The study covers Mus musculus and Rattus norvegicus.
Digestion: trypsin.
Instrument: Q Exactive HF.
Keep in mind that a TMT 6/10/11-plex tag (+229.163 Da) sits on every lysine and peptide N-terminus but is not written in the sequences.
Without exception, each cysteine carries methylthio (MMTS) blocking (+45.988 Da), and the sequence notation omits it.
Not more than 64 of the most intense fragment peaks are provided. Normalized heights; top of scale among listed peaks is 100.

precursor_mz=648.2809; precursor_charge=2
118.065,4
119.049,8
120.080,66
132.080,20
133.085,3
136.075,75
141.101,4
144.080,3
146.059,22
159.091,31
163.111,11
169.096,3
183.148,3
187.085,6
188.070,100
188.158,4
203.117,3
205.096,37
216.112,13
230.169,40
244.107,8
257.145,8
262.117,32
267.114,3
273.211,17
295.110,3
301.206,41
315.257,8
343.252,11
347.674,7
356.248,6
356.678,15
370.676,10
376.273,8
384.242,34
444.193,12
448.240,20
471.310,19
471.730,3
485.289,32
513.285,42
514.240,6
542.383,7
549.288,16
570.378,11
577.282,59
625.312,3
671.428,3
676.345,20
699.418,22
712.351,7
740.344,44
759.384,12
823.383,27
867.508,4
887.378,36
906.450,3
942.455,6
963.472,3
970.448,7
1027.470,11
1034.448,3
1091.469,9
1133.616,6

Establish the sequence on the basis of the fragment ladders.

The precursor, m/z 648.2809 with charge state 2+, has neutral mass 1294.547 Da.

Reading the b ions from the N-terminus, with a proton (1.007) as the start:
b1 301.206: +300.199 = A with the terminal +229.16
b2 448.240: +147.034 = M(+15.99)
b3 577.282: +129.042 = E
b4 740.344: +163.062 = Y
b5 887.378: +147.034 = M(+15.99)
b6 1034.448: +147.070 = F
b7 1091.469: +57.021 = G
From the last b ion to the whole peptide (MH+, less water): 186.07 = W

Answer: the peptide is AM[Oxidation]EYM[Oxidation]FGW, with calculated mass 1294.557 Da.

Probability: 99%
Peak labels: {"120.080": "imm F", "136.075": "imm Y", "159.091": "imm W", "187.085": "y1-H2O", "205.096": "y1", "230.169": "whole tag", "244.107": "y2-H2O", "262.117": "y2", "267.114": "int. M[Oxidation]F-CO", "273.211": "a1", "295.110": "int. M[Oxidation]F", "301.206": "b1", "384.242": "b2-CH4SO", "448.240": "b2", "513.285": "b3-CH4SO", "549.288": "a3", "577.282": "b3", "676.345": "b4-CH4SO", "712.351": "a4", "740.344": "b4", "823.383": "b5-CH4SO", "887.378": "b5", "970.448": "b6-CH4SO", "1027.470": "b7-CH4SO", "1034.448": "b6", "1091.469": "b7"}